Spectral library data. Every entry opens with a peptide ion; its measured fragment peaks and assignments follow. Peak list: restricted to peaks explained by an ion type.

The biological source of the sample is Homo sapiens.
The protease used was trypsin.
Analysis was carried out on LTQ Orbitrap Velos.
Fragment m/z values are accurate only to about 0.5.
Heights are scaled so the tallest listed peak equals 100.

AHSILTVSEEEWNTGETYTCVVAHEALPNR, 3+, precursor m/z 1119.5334
386.14 3 y3
499.35 3 y4
522.21 6 b5
570.29 3 y5
699.38 4 y6
704.33 13 b7-H2O
722.32 10 b7
809.28 4 b8
836.29 8 y7
880.44 5 y16 2+
907.43 7 y8
920.30 6 b9-H2O
930.85 3 y17 2+
938.51 4 b9
987.91 11 y18 2+
1006.47 4 y9
1067.47 6 b10
1080.90 13 y19 2+
1105.52 3 y10
1145.62 10 y20 2+
1196.55 9 b11
1209.95 16 y21 2+
1274.53 22 y22 2+
1309.52 9 y12
1318.00 100 y23 2+
1367.72 31 y24 2+
1382.60 6 b12
1394.12 4 b25 2+
1418.23 65 y25 2+
1429.74 5 b26 2+
1474.78 37 y26 2+
1486.16 12 b27 2+
1531.33 35 y27 2+
1566.00 14 y28-H2O 2+ or y28-NH3 2+
1573.73 4 y14
1574.85 67 y28 2+
Estimated confidence: very high

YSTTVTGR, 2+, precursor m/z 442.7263
222.96 3 a2
250.91 9 b2
308.51 18 y6-H2O 2+
333.05 12 y3
415.13 3 y4-NH3
432.19 3 y4
433.58 100 p-H2O 2+
533.23 4 y5
552.12 7 b5
553.03 3 b5 M+1
634.19 15 y6
Estimated confidence: very high